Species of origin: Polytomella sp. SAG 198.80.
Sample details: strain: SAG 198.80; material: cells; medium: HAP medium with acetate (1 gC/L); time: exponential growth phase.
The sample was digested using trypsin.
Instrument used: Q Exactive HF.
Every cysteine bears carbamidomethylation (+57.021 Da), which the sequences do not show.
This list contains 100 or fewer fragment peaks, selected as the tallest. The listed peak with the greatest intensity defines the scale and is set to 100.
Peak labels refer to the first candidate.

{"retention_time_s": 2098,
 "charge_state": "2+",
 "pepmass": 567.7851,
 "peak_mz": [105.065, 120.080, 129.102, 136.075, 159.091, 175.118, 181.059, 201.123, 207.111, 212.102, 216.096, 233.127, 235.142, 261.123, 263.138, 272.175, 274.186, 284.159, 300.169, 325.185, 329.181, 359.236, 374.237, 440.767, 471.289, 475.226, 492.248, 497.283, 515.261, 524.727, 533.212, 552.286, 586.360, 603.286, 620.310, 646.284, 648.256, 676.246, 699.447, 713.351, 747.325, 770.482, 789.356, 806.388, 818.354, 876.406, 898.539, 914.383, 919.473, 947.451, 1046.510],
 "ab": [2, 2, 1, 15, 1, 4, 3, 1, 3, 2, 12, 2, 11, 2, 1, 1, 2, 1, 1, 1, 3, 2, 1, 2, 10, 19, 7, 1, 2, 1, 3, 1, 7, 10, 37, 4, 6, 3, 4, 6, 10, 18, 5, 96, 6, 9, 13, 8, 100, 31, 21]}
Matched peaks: 175.12 y1 +R, 274.19 y2 +V, 492.25 y3 +W(+31.99), 620.31 y4 +Q, 806.39 y5 +W, 919.47 y6 +L, 216.10 b2 +SQ, 329.18 b3 +L, 515.26 b4 +W, 475.23 y3-NH3, 603.29 y4-NH3, 789.36 y5-NH3, 272.18 internal LW-CO, 300.17 internal LW, 533.21 internal WQW(+31.99), 159.09 W immonium
Peptide call: SQLWQW(+31.99)VR
Confidence: highly likely
Elemental formula: C52H75N15O14 | Precursor error: -5.4 ppm | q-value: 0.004 | Source protein: malate synthase (PPAR00522_LOCUS13351, A0A7S0V1W2) | Measured neutral mass: 1133.556 Da